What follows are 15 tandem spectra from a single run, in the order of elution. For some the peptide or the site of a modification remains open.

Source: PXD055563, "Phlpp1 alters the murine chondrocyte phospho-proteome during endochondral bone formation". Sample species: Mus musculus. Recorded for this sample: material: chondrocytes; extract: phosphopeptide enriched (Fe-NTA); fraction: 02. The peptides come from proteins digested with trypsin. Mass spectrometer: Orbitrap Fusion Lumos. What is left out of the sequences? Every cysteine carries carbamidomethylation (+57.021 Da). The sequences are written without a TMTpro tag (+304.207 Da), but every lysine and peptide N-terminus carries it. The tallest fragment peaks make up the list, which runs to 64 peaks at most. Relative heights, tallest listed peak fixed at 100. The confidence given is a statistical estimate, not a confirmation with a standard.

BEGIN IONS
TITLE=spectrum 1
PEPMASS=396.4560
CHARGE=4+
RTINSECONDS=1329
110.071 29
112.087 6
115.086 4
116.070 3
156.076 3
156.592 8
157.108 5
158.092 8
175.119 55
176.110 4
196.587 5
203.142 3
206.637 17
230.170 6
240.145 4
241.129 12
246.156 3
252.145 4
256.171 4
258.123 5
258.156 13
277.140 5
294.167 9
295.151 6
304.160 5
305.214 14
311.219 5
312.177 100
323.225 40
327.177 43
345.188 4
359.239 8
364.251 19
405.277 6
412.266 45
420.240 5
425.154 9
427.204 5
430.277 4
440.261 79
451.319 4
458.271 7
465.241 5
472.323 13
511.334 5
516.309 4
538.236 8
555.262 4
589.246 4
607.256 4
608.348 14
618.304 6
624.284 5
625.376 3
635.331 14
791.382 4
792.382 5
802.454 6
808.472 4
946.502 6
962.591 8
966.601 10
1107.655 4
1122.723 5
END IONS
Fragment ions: 110.071 imm(H); 112.087 imm(R-NH3); 156.592 y2++; 157.108 y1-H2O; 158.092 y1-NH3; 175.119 y1; 294.167 y2-H2O; 295.151 y2-NH3; 305.214 cleaved tag; 312.177 y2; 427.204 y3; 538.236 y4-NH3; 555.262 y4; 624.284 y5-H3PO4
Peptide call: TRSLVS(+79.97)QDHR (confidence 90%); TRS(+79.97)LVSQDHR (confidence 5%)
Same sequence; the site is what is uncertain.
PTMs: phosphorylation on S6 | Formula: C56[13C]7H109N20[15N]2O23P | Mass error: -0.0 ppm | Share of listed intensity explained: 34% | Bonds covered: 4 of 9 | Stretches of unproven order: T1-S6

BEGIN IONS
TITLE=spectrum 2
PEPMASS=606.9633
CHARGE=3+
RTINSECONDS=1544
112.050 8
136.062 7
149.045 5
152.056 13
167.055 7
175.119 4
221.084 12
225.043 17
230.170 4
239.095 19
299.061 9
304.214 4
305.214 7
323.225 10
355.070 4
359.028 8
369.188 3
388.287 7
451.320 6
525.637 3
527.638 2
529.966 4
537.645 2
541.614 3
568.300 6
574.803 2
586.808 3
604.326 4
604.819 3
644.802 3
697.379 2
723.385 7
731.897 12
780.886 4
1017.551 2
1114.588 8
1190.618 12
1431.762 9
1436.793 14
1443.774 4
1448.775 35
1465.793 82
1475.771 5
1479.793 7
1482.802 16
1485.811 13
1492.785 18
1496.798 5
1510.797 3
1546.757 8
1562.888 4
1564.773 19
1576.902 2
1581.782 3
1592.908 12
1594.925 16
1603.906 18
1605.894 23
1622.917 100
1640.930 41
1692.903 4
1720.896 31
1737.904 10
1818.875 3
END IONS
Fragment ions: 304.214 y2++; 305.214 cleaved tag; 451.320 y1; 1818.875 parent
Peptide call: GRS(+79.97)GS(+79.97)SSERK (confidence 10%); GRS(+79.97)GSS(+79.97)SERK (confidence 10%); GRS(+79.97)GSSS(+79.97)ERK (confidence 10%); GRSGS(+79.97)S(+79.97)SERK (confidence 10%)
Same sequence; the site is what is uncertain.

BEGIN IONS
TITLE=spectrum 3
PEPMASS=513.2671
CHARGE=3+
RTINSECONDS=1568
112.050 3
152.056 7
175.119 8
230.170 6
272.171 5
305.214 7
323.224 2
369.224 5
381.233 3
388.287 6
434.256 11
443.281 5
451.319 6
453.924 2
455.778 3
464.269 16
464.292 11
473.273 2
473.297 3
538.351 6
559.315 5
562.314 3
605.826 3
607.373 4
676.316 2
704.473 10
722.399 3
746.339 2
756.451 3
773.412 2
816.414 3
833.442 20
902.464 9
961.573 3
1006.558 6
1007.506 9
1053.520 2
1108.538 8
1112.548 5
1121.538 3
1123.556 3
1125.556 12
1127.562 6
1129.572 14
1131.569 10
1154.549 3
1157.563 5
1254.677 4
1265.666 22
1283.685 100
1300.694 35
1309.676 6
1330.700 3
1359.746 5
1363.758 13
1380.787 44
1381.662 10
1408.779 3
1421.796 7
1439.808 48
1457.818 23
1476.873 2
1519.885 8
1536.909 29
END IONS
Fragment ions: 305.214 cleaved tag; 434.256 b1; 451.319 y1; 538.351 y2; 562.314 b2; 607.373 y3-H3PO4; 722.399 y4-H3PO4; 816.414 b4-NH3; 833.442 b4; 902.464 b5-H3PO4; 1006.558 y6-H3PO4
Peptide call: EQRDS(+79.97)SK (confidence 90%)
PTMs: phosphorylation on S5 | Formula: C48[13C]14H107N14[15N]4O24P | Mass error: +0.0 ppm | Share of listed intensity explained: 12% | Bonds covered: 5 of 6 | Stretches of unproven order: R3-D4

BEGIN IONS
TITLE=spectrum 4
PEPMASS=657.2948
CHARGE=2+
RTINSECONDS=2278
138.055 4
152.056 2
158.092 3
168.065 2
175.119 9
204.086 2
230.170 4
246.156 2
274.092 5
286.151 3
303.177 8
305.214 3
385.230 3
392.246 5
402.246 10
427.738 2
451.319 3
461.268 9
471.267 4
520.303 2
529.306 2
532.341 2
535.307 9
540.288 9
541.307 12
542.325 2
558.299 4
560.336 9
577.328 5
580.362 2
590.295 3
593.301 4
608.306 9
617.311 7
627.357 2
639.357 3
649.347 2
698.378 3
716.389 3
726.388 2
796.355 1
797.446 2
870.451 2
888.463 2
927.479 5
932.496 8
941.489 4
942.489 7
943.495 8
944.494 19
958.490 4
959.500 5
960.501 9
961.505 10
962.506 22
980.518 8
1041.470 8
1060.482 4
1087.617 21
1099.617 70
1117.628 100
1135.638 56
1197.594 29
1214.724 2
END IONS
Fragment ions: 158.092 y1-NH3; 175.119 y1; 246.156 y2; 286.151 y3-NH3; 303.177 y3; 305.214 cleaved tag; 392.246 b1; 402.246 y4; 461.268 b2-H3PO4; 471.267 y5-H3PO4; 558.299 y6-H3PO4; 560.336 b3-H3PO4; 608.306 parent-H3PO4++
Peptide call: SS(+79.97)VSS(+79.97)VGAR (confidence 70%); SS(+79.97)VS(+79.97)SVGAR (confidence 15%)
Same sequence; the site is what is uncertain.

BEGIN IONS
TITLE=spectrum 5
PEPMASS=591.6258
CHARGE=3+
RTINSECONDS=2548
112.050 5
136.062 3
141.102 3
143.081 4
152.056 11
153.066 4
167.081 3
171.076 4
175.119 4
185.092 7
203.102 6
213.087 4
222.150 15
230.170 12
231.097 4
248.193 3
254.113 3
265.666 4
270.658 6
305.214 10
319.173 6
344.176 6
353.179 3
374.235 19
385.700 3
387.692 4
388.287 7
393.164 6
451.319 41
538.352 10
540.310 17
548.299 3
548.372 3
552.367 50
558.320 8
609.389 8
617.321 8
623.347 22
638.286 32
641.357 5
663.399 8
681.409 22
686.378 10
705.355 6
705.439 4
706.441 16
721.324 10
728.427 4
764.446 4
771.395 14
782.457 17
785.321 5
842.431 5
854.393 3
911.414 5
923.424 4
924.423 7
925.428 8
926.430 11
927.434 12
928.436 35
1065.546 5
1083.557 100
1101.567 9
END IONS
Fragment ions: 305.214 cleaved tag; 451.319 y1; 552.367 y2; 558.320 b3-H3PO4; 638.286 b3-H2O; 663.399 y3-H2O; 681.409 y3; 705.355 b4-H3PO4; 764.446 y4-H2O; 782.457 y4; 785.321 b4-H2O
Peptide call: S(+79.97)PSM(+15.99)STTETK (confidence 99%)
PTMs: phosphorylation on S1 and oxidation on M4 | Formula: C58[13C]14H124N13[15N]4O29PS | Mass error: -0.3 ppm | Share of listed intensity explained: 29% | Bonds covered: 4 of 9 | Stretches of unproven order: S1-T6

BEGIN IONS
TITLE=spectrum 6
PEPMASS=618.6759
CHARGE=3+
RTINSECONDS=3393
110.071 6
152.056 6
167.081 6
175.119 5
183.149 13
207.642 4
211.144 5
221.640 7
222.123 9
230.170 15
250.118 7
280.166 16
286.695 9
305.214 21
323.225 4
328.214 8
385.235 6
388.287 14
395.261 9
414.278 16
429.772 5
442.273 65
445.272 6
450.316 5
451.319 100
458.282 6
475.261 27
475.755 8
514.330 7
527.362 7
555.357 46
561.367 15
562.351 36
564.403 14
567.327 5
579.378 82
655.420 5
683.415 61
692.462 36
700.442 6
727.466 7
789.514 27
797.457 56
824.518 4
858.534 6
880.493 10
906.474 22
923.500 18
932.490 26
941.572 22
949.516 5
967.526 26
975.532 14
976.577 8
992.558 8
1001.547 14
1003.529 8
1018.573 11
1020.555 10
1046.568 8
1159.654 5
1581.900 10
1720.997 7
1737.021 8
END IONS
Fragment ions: 110.071 imm(H); 183.149 PL-CO internal; 211.144 PL internal; 221.640 b1++; 305.214 cleaved tag; 395.261 y4++; 414.278 a1; 429.772 y5-H3PO4++; 442.273 b1; 451.319 y1; 527.362 a2; 555.357 b2; 561.367 y2-H2O; 562.351 y2-NH3; 579.378 y2; 655.420 a3; 683.415 b3; 692.462 y3; 789.514 y4; 797.457 b4; 858.534 y5-H3PO4; 880.493 b5-H2O; 967.526 b6-H3PO4
Peptide call: HLQNTS(+79.97)PLQK (confidence 98%)
PTMs: phosphorylation on S6 | Formula: C66[13C]14H135N18[15N]4O25P | Mass error: +0.1 ppm | Share of listed intensity explained: 62% | Bonds covered: 8 of 9 | Stretches of unproven order: T5-S6

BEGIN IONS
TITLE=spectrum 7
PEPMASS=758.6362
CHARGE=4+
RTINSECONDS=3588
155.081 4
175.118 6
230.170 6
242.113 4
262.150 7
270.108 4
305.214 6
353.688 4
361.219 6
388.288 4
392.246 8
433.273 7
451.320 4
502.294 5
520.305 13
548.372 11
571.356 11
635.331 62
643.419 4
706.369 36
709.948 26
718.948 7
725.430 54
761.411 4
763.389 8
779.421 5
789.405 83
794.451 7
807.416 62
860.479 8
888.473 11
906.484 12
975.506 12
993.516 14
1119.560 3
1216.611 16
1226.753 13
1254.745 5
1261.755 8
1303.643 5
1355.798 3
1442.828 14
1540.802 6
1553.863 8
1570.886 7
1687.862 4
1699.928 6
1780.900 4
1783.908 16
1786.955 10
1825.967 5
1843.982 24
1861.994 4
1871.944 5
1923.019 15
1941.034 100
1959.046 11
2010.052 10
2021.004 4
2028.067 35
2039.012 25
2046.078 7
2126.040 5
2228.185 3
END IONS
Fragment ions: 155.081 PG internal; 175.118 y1; 242.113 SPG internal; 262.150 y2; 305.214 cleaved tag; 361.219 y3; 392.246 b1; 502.294 b2-H2O; 520.305 b2; 571.356 y5; 635.331 b3; 706.369 b4; 725.430 y7; 779.421 a5; 789.405 b5-H2O; 794.451 y8-H3PO4; 807.416 b5; 888.473 b6-H2O; 906.484 b6; 975.506 b7-H2O; 993.516 b7; 1216.611 b10-H2O; 1226.753 y9-H3PO4; 1355.798 y10-H3PO4; 1442.828 y11-H3PO4; 1540.802 y11; 1570.886 y12-H3PO4; 1699.928 y13-H3PO4; 1786.955 y14-H3PO4; 1843.982 y15-H3PO4; 1941.034 y16-H3PO4; 2021.004 y16-H2O; 2028.067 y17-H3PO4; 2039.012 y16; 2126.040 y17; 2228.185 y19-H3PO4
Peptide call: SQDATVSPGSEQSEKS(+79.97)PGPIVSR (confidence 99%)
PTMs: phosphorylation on S16 | Formula: C112[13C]14H210N31[15N]4O48P | Mass error: +0.0 ppm | Share of listed intensity explained: 77% | Bonds covered: 13 of 22 | Stretches of unproven order: P8-Q12, S13-S16, P17-G18, P19-I20

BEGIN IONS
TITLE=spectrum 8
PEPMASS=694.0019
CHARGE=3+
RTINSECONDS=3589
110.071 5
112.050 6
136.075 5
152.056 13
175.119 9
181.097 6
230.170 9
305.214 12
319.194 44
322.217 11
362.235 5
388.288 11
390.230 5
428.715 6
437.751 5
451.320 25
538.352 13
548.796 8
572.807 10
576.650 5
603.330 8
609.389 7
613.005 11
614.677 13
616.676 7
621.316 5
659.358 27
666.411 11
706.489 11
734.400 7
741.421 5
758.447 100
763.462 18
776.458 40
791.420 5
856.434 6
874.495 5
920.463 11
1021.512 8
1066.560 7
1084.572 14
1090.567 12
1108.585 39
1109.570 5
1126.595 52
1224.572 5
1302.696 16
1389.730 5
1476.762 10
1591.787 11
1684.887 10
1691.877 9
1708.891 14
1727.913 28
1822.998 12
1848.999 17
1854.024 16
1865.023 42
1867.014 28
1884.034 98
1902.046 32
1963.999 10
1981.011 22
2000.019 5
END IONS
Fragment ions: 175.119 y1; 305.214 cleaved tag; 322.217 b3-H3PO4++; 428.715 b4++; 621.316 y12-H3PO4++; 659.358 y6; 758.447 b4-H3PO4; 1066.560 b6; 1126.595 y11-H3PO4; 1224.572 y11
Peptide call: RIS(+79.97)DPLTSS(+79.97)PGRSSR (confidence 55%); RIS(+79.97)DPLTS(+79.97)SPGRSSR (confidence 20%); RIS(+79.97)DPLT(+79.97)SSPGRSSR (confidence 5%)
Same sequence; the site is what is uncertain.

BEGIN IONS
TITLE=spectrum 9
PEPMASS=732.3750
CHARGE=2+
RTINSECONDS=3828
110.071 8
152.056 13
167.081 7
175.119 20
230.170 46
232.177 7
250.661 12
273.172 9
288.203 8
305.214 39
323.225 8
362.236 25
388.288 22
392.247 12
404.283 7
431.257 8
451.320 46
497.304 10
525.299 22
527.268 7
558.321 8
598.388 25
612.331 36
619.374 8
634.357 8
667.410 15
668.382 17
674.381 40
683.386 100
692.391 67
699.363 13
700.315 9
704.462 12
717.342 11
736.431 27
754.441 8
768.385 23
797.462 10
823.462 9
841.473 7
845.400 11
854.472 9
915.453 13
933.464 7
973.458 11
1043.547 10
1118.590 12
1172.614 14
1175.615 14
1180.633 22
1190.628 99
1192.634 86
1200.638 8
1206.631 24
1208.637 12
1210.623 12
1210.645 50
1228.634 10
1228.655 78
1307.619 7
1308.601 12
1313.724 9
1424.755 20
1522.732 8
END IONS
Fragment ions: 305.214 cleaved tag; 362.236 b1; 451.320 y1; 497.304 a2; 525.299 b2; 598.388 y2; 612.331 b3; 667.410 y3-H3PO4; 683.386 parent-H3PO4++; 699.363 b4; 754.441 y4-H3PO4; 768.385 b5-H3PO4; 841.473 y5-H3PO4; 915.453 b6-H3PO4
Peptide call: GYSSS(+79.97)FK (confidence 99%)
PTMs: phosphorylation on S5 | Formula: C51[13C]14H101N10[15N]4O21P | Mass error: +0.0 ppm | Share of listed intensity explained: 28% | Bonds covered: 6 of 6 | Stretches of unproven order: none

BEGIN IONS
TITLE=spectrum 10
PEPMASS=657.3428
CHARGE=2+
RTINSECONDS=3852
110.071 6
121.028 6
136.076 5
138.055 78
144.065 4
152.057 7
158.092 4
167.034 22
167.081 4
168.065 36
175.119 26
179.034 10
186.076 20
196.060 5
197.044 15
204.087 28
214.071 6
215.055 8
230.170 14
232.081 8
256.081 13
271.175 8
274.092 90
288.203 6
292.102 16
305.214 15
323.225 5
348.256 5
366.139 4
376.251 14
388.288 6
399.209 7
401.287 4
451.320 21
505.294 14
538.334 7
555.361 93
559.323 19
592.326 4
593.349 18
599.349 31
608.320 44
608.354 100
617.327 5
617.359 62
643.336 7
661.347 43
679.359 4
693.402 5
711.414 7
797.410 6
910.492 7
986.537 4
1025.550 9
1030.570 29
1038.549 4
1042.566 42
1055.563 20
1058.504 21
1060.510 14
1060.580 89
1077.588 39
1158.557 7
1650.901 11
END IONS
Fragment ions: 158.092 y1-NH3; 175.119 y1; 271.175 y2-NH3; 288.203 y2; 305.214 cleaved tag; 348.256 a1; 376.251 b1; 401.287 y3; 505.294 b2; 538.334 y5-NH3; 555.361 y5; 592.326 b3; 608.354 parent-H3PO4++; 661.347 b4-H3PO4; 711.414 y7-H3PO4
Peptide call: AESS(+79.97)PGLLR (confidence 98%)
PTMs: phosphorylation on S4 | Formula: C47[13C]7H94N13[15N]2O20P | Mass error: -0.2 ppm | Share of listed intensity explained: 27% | Bonds covered: 7 of 8 | Stretches of unproven order: P5-G6

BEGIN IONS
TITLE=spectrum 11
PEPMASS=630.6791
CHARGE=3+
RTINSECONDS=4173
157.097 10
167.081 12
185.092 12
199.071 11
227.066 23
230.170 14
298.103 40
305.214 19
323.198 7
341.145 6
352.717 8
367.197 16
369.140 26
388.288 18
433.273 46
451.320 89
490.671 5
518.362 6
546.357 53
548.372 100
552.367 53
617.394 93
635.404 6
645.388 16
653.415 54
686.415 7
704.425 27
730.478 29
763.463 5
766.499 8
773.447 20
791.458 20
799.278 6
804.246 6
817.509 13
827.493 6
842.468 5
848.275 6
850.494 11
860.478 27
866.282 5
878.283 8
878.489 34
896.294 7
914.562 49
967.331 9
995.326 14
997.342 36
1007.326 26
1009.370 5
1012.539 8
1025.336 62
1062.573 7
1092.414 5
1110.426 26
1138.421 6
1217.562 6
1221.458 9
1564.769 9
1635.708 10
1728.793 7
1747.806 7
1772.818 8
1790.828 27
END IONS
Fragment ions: 157.097 SP-CO internal; 167.081 SP-H2O internal; 185.092 SP internal; 305.214 cleaved tag; 433.273 b1; 451.320 y1; 518.362 a2; 546.357 b2; 548.372 y2; 617.394 b3; 686.415 b4-H2O; 704.425 b4; 730.478 y4-H3PO4; 763.463 a5; 773.447 b5-H2O; 791.458 b5; 817.509 y5-H3PO4; 850.494 a6; 860.478 b6-H2O; 878.489 b6; 914.562 y6-H3PO4; 1012.539 y6; 1062.573 b8
Peptide call: QIASSSPSLS(+79.97)PK (confidence 95%)
PTMs: phosphorylation on S10 | Formula: C67[13C]14H139N16[15N]4O28P | Mass error: -0.1 ppm | Share of listed intensity explained: 52% | Bonds covered: 9 of 11 | Stretches of unproven order: P7-S8, L9-S10

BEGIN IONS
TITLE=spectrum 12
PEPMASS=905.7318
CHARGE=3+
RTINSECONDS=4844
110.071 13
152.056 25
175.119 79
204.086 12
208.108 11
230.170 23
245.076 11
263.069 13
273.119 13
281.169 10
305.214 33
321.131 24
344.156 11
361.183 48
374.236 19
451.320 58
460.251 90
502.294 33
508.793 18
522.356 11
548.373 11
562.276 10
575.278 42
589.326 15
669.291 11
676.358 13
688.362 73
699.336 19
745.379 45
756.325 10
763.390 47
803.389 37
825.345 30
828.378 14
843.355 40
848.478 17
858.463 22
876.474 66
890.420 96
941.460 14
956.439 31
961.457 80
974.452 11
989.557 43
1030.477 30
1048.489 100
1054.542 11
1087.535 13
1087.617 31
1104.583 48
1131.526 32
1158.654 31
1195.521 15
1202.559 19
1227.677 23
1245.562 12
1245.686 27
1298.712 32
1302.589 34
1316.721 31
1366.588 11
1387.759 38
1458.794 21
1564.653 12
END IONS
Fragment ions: 175.119 y1; 263.069 DM(+15.99) internal; 273.119 y2-NH3; 305.214 cleaved tag; 344.156 y3-NH3; 361.183 y3; 460.251 y4; 502.294 b2-H3PO4; 575.278 y5; 589.326 b3-H3PO4; 669.291 b3-H2O; 676.358 b4-H3PO4; 688.362 y6; 756.325 b4-H2O; 763.390 b5-H3PO4; 803.389 y7; 843.355 b5-H2O; 876.474 b6-H3PO4; 890.420 y8; 956.439 b6-H2O; 961.457 y9; 974.452 b6; 989.557 b7-H3PO4; 1030.477 y10-H2O; 1048.489 y10; 1087.535 b7; 1104.583 b8-H3PO4; 1131.526 y11-CH4SO; 1195.521 y11; 1202.559 b8; 1245.562 y12-CH4SO; 1302.589 y13-CH4SO; 1366.588 y13; 1564.653 y15-CH4SO
Peptide call: S(+79.97)QSSSLLDM(+15.99)GNM(+15.99)SASDLDVADR (confidence 98%)
PTMs: phosphorylation on S1, oxidation on M9 and oxidation on M12 | Formula: C98[13C]7H177N28[15N]2O47PS2 | Mass error: -0.0 ppm | Share of listed intensity explained: 65% | Bonds covered: 14 of 21 | Stretches of unproven order: S1-L6, G10-N11, A20-D21

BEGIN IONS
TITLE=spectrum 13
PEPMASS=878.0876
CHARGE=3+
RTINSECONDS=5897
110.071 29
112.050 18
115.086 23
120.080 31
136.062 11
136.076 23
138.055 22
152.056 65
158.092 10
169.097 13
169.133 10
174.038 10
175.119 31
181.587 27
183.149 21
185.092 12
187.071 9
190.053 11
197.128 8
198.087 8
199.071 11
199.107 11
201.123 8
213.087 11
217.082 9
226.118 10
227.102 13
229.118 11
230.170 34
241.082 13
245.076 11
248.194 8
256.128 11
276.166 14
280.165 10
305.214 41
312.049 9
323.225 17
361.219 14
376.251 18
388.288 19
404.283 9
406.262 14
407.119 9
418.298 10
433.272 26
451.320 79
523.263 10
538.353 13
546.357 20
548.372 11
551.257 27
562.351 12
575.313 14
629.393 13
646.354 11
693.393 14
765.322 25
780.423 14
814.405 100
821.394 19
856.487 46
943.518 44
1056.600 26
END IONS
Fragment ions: 158.092 y1-NH3; 175.119 y1; 276.166 y2; 305.214 cleaved tag; 433.272 b1; 546.357 b2; 575.313 y5; 629.393 b3-CH4SO; 646.354 y6; 693.393 b3; 780.423 b4; 856.487 y8; 943.518 y9; 1056.600 y10
Peptide call: QLM(+15.99)SQS(+79.97)QDEELSPLAAVETR (confidence 90%); QLM(+15.99)S(+79.97)QSQDEELSPLAAVETR (confidence 10%)
Same sequence; the site is what is uncertain.
PTMs: oxidation on M3 and phosphorylation on S6 | Formula: C100[13C]7H180N27[15N]2O43PS | Mass error: -0.5 ppm | Share of listed intensity explained: 26% | Bonds covered: 11 of 19 | Stretches of unproven order: Q5-E10, P13-L14, A16-E18

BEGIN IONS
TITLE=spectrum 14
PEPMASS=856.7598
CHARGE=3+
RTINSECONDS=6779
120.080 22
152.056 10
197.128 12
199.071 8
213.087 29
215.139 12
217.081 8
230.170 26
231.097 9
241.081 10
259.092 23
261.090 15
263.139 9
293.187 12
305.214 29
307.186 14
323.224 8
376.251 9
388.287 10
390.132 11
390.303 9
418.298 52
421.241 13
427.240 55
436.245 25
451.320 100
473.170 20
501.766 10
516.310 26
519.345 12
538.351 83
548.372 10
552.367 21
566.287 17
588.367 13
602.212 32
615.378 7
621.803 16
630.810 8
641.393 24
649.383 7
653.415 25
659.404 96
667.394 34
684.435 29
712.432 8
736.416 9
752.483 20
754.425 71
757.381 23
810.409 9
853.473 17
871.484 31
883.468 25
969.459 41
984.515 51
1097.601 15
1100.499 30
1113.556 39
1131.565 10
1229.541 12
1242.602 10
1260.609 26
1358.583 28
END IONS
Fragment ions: 197.128 LT-H2O internal; 199.071 ES-H2O internal; 213.087 PD internal; 215.139 LT internal; 217.081 ES internal; 231.097 TE internal; 241.081 EE-H2O internal; 259.092 EE internal; 261.090 ME internal; 305.214 cleaved tag; 390.132 MEE internal; 390.303 a1; 418.298 b1; 451.320 y1; 473.170 PDME internal; 519.345 b2; 538.351 y2; 588.367 b3-H3PO4; 602.212 PDMEE internal; 649.383 y3-H2O; 659.404 b4-H3PO4; 667.394 y3; 736.416 y4-H2O; 754.425 y4; 757.381 b4; 871.484 b6-H3PO4; 883.468 y5; 969.459 b6; 984.515 y6; 1097.601 y7; 1100.499 b7; 1131.565 b8-H3PO4; 1229.541 b8; 1260.609 b9-H3PO4; 1358.583 b9
Peptide call: ITS(+79.97)APDMEEILTESESK (confidence 98%)
PTMs: phosphorylation on S3 | Formula: C94[13C]14H181N20[15N]4O42PS | Mass error: +0.0 ppm | Share of listed intensity explained: 66% | Bonds covered: 14 of 16 | Stretches of unproven order: S3-A4, P5-D6

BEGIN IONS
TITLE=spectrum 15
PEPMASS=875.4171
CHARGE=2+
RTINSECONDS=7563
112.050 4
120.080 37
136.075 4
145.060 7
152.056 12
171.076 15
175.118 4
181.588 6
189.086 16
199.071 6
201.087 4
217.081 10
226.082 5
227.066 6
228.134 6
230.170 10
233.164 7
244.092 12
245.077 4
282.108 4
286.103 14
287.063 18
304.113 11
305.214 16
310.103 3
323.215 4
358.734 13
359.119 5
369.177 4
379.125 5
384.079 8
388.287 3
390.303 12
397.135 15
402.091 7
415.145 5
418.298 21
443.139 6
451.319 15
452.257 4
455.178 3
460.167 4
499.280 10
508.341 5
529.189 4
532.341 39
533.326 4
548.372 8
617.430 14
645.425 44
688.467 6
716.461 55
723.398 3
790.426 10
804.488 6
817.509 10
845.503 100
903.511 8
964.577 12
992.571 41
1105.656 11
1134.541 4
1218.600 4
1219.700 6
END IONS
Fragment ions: 120.080 imm(F); 189.086 y2-H3PO4; 199.071 DT-H2O internal; 201.087 AE internal; 217.081 DT internal; 226.082 NE-H2O internal; 227.066 ED-H2O internal; 228.134 NL internal; 244.092 NE internal; 245.077 ED internal; 287.063 y2; 304.113 y3-H3PO4; 305.214 cleaved tag; 359.119 NED internal; 384.079 y3-H2O; 390.303 a1; 402.091 y3; 418.298 b1; 460.167 NEDT internal; 532.341 b2; 617.430 a3; 645.425 b3; 688.467 a4; 716.461 b4; 817.509 a5; 845.503 b5; 964.577 a6; 992.571 b6; 1105.656 b7; 1219.700 b8
Peptide call: LNLAEFLNEDTS(+79.97) (confidence 65%); LNLAEFLNEDT(+79.97)S (confidence 30%)
Same sequence; the site is what is uncertain.